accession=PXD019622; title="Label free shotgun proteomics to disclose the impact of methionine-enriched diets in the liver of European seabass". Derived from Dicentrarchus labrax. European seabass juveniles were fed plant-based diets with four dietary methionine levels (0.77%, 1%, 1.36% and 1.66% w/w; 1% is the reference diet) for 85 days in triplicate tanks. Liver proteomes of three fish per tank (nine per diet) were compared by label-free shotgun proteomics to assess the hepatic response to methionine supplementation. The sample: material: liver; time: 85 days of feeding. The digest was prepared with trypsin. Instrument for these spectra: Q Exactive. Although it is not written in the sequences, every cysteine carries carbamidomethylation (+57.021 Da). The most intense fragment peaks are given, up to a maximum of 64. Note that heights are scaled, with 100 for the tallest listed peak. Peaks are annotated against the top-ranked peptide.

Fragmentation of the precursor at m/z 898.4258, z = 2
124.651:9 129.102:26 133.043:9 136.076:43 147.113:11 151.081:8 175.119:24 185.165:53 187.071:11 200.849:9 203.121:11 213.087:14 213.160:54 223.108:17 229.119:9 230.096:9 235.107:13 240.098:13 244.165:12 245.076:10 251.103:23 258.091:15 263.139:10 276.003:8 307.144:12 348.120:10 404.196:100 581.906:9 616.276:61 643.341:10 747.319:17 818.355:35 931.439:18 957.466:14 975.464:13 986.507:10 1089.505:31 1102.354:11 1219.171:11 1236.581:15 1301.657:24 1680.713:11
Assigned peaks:
- y1 +K, 147.113
- y2 +C, 307.144
- y3 +P, 404.196
- y5 +PD, 616.276
- y6 +M, 747.319
- y7 +A, 818.355
- y8 +I, 931.439
- y10 +GT, 1089.505
- y11 +F, 1236.581
- b2 +IV, 213.160
- y1-H2O, 129.102
- a2, 185.165
- internal-PD, 213.087
- internal-PC-CO, 230.096
- internal-PC, 258.091
- internal-MSE, 348.120
- imm C(cam), 133.043
Putative peptide: IVMSEFGTIAMPDPCK
Chance of being right: 99%
Close rivals: -
Modified residues: only the fixed ones
Chemical formula: C78H126N18O24S3
Calculated mass: 1794.8355 Da
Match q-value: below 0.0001
Neutral mass: 1794.837 Da
Order taken from the database: I1-V2, M3-E5, G7-T8, P12-D13